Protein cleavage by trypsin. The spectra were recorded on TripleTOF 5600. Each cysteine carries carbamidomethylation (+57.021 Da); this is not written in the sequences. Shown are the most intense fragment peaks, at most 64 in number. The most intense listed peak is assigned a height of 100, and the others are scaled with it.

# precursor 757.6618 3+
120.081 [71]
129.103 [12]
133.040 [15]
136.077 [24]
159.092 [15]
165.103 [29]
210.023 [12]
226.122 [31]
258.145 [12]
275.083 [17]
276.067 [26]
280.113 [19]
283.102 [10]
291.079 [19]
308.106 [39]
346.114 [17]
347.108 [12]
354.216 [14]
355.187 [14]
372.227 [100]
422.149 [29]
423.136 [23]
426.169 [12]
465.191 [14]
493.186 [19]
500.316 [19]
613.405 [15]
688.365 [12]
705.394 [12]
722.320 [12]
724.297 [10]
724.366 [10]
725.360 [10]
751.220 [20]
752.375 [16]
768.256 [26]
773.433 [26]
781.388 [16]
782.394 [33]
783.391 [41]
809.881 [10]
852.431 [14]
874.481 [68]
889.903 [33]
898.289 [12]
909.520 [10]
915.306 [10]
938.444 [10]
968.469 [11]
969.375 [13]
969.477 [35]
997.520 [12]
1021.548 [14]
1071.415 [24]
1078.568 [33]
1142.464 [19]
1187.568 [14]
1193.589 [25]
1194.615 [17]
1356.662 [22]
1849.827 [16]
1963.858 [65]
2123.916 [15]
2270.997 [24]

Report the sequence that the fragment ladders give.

The precursor is at m/z 757.6618, its charge is 3+, and its neutral mass is 2269.964 Da.

y ions read from the C-terminal end; the starting point is water plus a proton (19.018):
y? 372.227: +353.209 = residues not identified by this step
y? 500.316: +128.089 = K
y? 613.405: +113.089 = L/I
y? 773.433: +160.028 = C(+57.02)
y? 874.481: +101.048 = T
y? 1021.548: +147.067 = F
y? 1078.568: +57.020 = G
y? 1193.589: +115.021 = D
y? 1356.662: +163.073 = Y
y? 1849.827: +493.165 = residues not identified by this step
y? 1963.858: +114.031 = N
From the final y ion to the full peptide (MH+): 307.11 = tentatively C(+57.02) + F, order unknown

b ladder, starting at 1.007 for a proton, read from the N-terminus:
b2 308.106: +307.099 = tentatively C(+57.02) + F, order unknown
b3 422.149: +114.043 = N
b4 493.186: +71.037 = A
b6 768.256: +275.070 = tentatively C(+57.02) + D, order unknown
b7 915.306: +147.050 = F

Partial sequence: {307.099}NA{275.070}FYDGFTCLK{353.209}. Mass does not tell L from I, so L stands for either.

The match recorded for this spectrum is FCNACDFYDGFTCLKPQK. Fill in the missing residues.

307.099: FC[+57.0215], 307.099 by calculation
275.070: C[+57.0215]D, 275.058 by calculation
353.209: PQK, 353.206 by calculation
Total: 2269.959 Da calculated, 2269.964 Da from the precursor.

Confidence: very strong, 99%
Labelled peaks: {"120.08": "imm(F)", "129.10": "y1-H2O", "136.08": "imm(Y)", "258.15": "y2-NH3", "275.08": "CN internal", "276.07": "CD internal", "280.11": "a2", "308.11": "b2", "354.22": "y3-H2O", "372.23": "y3", "422.15": "b3", "423.14": "CDF internal", "426.17": "DFY internal", "465.19": "a4", "493.19": "b4", "500.32": "y4", "613.41": "y5", "751.22": "b6-NH3", "752.38": "y12(2+)", "768.26": "b6", "773.43": "y6", "809.88": "y13(2+)", "874.48": "y7", "889.90": "y14(2+)", "898.29": "b7-NH3", "915.31": "b7", "1021.55": "y8", "1078.57": "y9", "1193.59": "y10", "1356.66": "y11", "1849.83": "y15", "1963.86": "y16", "2123.92": "y17"}